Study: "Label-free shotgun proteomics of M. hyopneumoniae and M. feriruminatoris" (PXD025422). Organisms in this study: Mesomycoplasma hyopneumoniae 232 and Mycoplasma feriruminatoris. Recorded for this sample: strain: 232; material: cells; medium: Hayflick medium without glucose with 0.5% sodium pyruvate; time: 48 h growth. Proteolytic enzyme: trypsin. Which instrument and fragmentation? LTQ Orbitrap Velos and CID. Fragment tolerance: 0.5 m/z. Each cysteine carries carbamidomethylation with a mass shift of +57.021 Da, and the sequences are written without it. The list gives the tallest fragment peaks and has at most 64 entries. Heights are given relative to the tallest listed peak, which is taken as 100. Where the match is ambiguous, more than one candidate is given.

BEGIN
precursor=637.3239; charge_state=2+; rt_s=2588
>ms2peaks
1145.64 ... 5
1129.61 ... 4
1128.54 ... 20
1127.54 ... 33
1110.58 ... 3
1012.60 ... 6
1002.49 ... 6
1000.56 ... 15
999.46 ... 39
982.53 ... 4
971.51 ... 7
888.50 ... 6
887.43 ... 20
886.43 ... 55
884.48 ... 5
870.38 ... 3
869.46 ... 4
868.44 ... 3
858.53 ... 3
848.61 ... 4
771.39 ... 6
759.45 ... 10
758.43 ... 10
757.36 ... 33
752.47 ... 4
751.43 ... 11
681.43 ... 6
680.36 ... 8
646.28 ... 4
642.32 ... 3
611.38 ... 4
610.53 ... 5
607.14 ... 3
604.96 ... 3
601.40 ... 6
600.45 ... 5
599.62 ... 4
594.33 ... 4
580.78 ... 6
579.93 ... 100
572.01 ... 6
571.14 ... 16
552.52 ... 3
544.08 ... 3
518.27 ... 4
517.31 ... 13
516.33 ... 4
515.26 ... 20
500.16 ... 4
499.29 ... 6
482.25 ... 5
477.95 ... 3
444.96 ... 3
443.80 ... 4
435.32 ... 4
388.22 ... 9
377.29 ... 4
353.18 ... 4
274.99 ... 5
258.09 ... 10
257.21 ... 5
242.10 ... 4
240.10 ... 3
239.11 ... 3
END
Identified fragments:
257.21 y2-H2O
258.09 y2-NH3
388.22 y3
499.29 y4-H2O
515.26 b4
516.33 b4 isotope
517.31 y4
518.27 y4 isotope
579.93 y9++
646.28 y5
757.36 b6
758.43 b6 isotope
759.45 y6
868.44 b7-H2O
869.46 b7-NH3
886.43 b7
887.43 b7 isotope
971.51 a8
982.53 b8-NH3
999.46 b8
1000.56 b8 isotope
1002.49 y8
1110.58 b9-NH3
1127.54 b9
1128.54 b9 isotope
Possible sequences: {"DRNELEELQK": 0.99}
Chemical formula: C52H88N16O21 | Bond coverage: 8 of 9 | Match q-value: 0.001 | Source protein: L-ribulose-5-phosphate 4-epimerase (araD, Q600L6) | Location: 5-14 | Observed mass: 1272.633 Da